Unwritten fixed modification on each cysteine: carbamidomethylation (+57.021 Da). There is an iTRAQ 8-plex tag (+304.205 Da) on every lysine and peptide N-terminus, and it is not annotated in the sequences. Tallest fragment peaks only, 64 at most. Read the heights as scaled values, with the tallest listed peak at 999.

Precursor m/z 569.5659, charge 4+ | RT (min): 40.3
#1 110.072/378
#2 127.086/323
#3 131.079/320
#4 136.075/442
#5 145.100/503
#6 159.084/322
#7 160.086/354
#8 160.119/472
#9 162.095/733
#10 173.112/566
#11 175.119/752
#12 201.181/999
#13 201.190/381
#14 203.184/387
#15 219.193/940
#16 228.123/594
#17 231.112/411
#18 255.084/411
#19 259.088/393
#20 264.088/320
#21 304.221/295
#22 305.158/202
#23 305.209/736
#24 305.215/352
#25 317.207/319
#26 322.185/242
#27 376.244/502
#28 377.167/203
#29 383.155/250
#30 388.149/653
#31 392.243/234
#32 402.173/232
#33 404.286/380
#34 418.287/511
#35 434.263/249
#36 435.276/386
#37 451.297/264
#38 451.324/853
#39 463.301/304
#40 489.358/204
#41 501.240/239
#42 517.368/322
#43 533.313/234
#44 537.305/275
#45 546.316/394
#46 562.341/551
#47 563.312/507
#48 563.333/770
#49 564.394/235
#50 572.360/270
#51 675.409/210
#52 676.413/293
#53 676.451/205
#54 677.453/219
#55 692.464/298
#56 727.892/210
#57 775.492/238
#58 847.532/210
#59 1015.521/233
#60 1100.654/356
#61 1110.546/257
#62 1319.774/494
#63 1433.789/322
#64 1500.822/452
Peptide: KESFPTSDVLQIFR
Confidence in the match: 0.98
PTMs: only the fixed ones
Theoretical neutral mass: 2274.2833 Da
Error: -21.4 ppm
Share of listed intensity explained: 18%
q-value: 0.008
Source protein: non-specific serine/threonine protein kinase (Ahy_A01g000270, A0A445EK21)
Neutral mass: 2274.234 Da
Assignments:
#1 110.072/378 none
#2 127.086/323 none
#3 131.079/320 none
#4 136.075/442 none
#5 145.100/503 none
#6 159.084/322 none
#7 160.086/354 none
#8 160.119/472 none
#9 162.095/733 none
#10 173.112/566 none
#11 175.119/752 y(1)
#12 201.181/999 none
#13 201.190/381 none
#14 203.184/387 none
#15 219.193/940 none
#16 228.123/594 none
#17 231.112/411 none
#18 255.084/411 none
#19 259.088/393 none
#20 264.088/320 none
#21 304.221/295 none
#22 305.158/202 y(2)-NH3
#23 305.209/736 none
#24 305.215/352 tag ion
#25 317.207/319 none
#26 322.185/242 y(2)
#27 376.244/502 none
#28 377.167/203 none
#29 383.155/250 none
#30 388.149/653 none
#31 392.243/234 none
#32 402.173/232 none
#33 404.286/380 none
#34 418.287/511 none
#35 434.263/249 none
#36 435.276/386 y(3)
#37 451.297/264 none
#38 451.324/853 none
#39 463.301/304 none
#40 489.358/204 none
#41 501.240/239 none
#42 517.368/322 none
#43 533.313/234 none
#44 537.305/275 none
#45 546.316/394 y(4)-NH3
#46 562.341/551 none
#47 563.312/507 none
#48 563.333/770 y(4)
#49 564.394/235 none
#50 572.360/270 none
#51 675.409/210 none
#52 676.413/293 y(5)
#53 676.451/205 none
#54 677.453/219 none
#55 692.464/298 none
#56 727.892/210 none
#57 775.492/238 y(6)
#58 847.532/210 none
#59 1015.521/233 none
#60 1100.654/356 b(4)
#61 1110.546/257 none
#62 1319.774/494 none
#63 1433.789/322 none
#64 1500.822/452 b(8)

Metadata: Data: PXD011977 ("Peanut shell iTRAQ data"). Derived from Arachis hypogaea. Conditions of this sample: run type: fraction series; material: shell; extract: high-pH reversed-phase peptide fraction; itraq channels: mixed treatment conditions. The protease here was trypsin. The mass spectrometer was TripleTOF 5600.